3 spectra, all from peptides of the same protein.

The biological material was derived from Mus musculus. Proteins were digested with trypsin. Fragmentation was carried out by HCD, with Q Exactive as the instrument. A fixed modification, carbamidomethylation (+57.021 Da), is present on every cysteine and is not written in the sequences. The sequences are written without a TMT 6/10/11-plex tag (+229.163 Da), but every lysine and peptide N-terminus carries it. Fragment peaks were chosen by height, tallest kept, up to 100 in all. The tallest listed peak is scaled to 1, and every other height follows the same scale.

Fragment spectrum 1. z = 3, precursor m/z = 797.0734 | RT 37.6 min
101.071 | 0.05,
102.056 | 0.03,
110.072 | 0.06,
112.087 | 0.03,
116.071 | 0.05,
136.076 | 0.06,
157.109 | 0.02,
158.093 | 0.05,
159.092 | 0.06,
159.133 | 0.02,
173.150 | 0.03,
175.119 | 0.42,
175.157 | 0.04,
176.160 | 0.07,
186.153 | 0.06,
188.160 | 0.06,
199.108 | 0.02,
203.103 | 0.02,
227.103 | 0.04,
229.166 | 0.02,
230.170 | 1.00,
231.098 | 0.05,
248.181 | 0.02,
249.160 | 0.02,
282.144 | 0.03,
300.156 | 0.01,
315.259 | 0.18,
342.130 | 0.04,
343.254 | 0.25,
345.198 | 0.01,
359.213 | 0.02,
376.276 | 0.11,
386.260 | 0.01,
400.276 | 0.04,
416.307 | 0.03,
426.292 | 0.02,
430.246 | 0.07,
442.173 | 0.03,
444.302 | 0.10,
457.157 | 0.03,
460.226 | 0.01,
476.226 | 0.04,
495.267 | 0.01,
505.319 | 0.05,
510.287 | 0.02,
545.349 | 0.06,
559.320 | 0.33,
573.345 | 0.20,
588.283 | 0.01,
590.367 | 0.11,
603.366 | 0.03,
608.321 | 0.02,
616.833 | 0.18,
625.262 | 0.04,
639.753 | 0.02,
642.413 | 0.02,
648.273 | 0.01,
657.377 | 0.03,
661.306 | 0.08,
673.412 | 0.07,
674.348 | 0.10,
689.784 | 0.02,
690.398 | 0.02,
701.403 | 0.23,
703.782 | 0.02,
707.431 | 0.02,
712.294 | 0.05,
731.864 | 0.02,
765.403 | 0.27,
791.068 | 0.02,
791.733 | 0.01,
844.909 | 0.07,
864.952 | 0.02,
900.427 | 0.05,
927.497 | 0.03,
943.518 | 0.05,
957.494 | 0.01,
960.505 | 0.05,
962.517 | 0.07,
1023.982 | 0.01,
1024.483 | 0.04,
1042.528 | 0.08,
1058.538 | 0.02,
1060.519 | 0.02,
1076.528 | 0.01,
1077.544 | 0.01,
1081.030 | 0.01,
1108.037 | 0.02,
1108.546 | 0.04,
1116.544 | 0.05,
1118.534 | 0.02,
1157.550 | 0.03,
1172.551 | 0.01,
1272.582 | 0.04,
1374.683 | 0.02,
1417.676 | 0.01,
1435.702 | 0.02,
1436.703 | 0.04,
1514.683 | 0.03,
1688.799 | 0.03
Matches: {"ITEQPEDDDVKGQWDR": 0.99}
Peak identities:
175.119: y1
476.226: y3
661.306: y5
559.320: y7 2+
616.833: y8 2+
674.348: y9 2+
731.864: y10 2+
1688.799: y12
844.909: y12 2+
1023.982: y15 2+
343.254: b1
444.302: b2
573.345: b3
701.403: b4
927.497: b6
1042.528: b7
1157.550: b8
1272.582: b9
864.952: b11 2+
957.494: b13 2+
157.109: y1-H2O
158.093: y1-NH3
608.321: y8-NH3 2+
900.427: y13-NH3 2+
426.292: b2-H2O
315.259: a1
416.307: a2
545.349: a3
673.412: a4
791.068: precursor-H2O 3+
199.108: int PE-CO
203.103: int TE-CO
227.103: int PE
231.098: int TE
342.130: int PED
457.157: int PEDD
642.413: int VKGQ
101.071: imm Q
102.056: imm E
112.087: imm R-NH3
159.092: imm W
230.170: whole tag

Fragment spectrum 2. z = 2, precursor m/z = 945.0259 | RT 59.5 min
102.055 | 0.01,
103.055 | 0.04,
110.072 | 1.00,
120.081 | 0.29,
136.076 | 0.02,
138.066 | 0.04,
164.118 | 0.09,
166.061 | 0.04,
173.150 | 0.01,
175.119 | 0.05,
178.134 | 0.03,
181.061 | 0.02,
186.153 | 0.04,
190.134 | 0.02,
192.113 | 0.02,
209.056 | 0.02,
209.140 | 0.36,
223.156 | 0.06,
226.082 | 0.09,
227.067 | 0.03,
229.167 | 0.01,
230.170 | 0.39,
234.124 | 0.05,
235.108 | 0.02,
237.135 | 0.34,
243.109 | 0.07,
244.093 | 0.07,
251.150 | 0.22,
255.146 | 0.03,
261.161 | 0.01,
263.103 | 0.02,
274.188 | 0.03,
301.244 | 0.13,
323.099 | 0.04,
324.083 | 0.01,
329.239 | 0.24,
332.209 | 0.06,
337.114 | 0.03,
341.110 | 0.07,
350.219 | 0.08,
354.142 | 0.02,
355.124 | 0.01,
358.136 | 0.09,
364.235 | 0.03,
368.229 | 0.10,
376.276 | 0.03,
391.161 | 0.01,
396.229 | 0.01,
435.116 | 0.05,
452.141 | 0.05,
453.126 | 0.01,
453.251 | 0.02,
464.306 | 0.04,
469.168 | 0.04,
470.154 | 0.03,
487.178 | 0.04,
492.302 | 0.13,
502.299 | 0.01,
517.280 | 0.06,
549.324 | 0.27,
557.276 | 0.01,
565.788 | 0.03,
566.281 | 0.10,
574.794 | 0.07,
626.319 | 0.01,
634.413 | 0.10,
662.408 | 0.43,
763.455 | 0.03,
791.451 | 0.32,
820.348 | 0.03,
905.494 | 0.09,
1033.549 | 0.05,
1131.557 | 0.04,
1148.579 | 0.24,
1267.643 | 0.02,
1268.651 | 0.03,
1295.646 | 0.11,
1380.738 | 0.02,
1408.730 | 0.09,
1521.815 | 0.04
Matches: {"VYGIENQDFLLHVL": 0.99}
Peak identities:
368.229: y3
329.239: b1
492.302: b2
549.324: b3
662.408: b4
791.451: b5
905.494: b6
1033.549: b7
1148.579: b8
1295.646: b9
1408.730: b10
1521.815: b11
350.219: y3-H2O
1131.557: b8-NH3
301.244: a1
464.306: a2
634.413: a4
763.455: a5
1380.738: a10
209.140: int HV-CO
223.156: int LH-CO
226.082: int EN-H2O
235.108: int DF-CO
237.135: int HV
243.109: int NQ
244.093: int EN
251.150: int LH
261.161: int FL
263.103: int DF
358.136: int NQD
364.235: int LLH
391.161: int QDF
487.178: int ENQD
102.055: imm E
110.072: imm H
120.081: imm F
136.076: imm Y
230.170: whole tag

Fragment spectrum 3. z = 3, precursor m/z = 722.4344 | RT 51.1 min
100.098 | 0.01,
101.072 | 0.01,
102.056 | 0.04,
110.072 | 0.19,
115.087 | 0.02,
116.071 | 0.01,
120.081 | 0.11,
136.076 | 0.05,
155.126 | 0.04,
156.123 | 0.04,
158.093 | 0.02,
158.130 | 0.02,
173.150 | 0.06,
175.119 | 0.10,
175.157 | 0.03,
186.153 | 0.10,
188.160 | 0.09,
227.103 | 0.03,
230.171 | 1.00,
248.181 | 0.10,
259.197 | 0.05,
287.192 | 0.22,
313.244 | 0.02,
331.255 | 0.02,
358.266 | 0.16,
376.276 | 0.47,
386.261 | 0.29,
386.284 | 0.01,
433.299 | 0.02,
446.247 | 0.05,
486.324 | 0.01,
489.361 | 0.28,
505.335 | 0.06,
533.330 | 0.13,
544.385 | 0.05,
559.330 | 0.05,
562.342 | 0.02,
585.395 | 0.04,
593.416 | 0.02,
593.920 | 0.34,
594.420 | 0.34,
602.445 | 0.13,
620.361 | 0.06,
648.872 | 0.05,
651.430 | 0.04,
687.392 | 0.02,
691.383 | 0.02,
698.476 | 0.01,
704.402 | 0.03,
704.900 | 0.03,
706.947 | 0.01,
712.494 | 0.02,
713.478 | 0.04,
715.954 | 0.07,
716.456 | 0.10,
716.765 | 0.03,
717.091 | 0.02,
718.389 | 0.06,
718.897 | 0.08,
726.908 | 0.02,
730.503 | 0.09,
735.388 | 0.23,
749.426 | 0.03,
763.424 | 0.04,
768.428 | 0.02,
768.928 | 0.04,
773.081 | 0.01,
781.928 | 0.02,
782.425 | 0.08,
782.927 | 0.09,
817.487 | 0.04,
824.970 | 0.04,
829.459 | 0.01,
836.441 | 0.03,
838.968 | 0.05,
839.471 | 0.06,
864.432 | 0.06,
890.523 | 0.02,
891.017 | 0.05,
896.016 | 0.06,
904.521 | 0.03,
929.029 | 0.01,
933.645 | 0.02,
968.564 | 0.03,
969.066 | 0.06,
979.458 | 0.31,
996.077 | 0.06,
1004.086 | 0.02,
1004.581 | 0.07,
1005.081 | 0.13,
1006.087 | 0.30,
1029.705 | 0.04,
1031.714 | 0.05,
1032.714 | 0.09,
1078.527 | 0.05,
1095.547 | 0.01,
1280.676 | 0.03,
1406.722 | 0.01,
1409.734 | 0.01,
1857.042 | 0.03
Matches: {"GVFSDEDVKQILK": 0.99}
Peak identities:
376.276: y1
489.361: y2
602.445: y3
730.503: y4
544.385: y5 2+
593.920: y6 2+
651.430: y7 2+
715.954: y8 2+
890.523: y11 2+
287.192: b1
386.261: b2
533.330: b3
620.361: b4
735.388: b5
864.432: b6
979.458: b7
1078.527: b8
718.389: b9 2+
782.425: b10 2+
838.968: b11 2+
712.494: y4-H2O
713.478: y4-NH3
706.947: y8-H2O 2+
259.197: a1
358.266: a2
505.335: a3
836.441: a6
486.324: int KQ
585.395: int VKQ
698.476: int VKQI
101.072: imm Q
102.056: imm E
120.081: imm F
230.171: whole tag
594.420: y6 2+ M+1
716.456: y8 2+ M+1
718.897: b9 2+ M+1
782.927: b10 2+ M+1
839.471: b11 2+ M+1

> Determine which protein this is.
Ryanodine receptor 1 (Ryr1, E9PZQ0).